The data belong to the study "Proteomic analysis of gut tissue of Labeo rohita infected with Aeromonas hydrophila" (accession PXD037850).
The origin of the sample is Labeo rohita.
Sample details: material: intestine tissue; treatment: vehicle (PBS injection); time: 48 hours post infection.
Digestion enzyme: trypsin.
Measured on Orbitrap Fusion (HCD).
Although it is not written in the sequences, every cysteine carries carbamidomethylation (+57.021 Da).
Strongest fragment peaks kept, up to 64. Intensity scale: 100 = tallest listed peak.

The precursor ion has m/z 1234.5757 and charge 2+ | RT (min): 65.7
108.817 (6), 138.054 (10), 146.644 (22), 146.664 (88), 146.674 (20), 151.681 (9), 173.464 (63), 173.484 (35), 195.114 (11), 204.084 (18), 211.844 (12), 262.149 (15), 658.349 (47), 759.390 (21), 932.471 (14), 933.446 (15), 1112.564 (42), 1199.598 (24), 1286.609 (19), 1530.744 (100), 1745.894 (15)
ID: GVVTEECYPFSSPQQTPAEVSR
Probability correct: 0.90
Chemical formula: C106H162N28O38S | Matched intensity: 44% | Bonds covered: 7 of 21 | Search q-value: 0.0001 | Species: Labeo rohita | Precursor neutral mass: 2467.137 Da | Order not fixed by the main ion series: G1-Y8, P9-F10, P13-Q15, P17-V20, S21-R22
Labelled peaks: 1530.744 (y14), 658.349 (y6), 1112.564 (y10), 1199.598 (y11), 759.390 (y7), 1286.609 (y12), 262.149 (y2)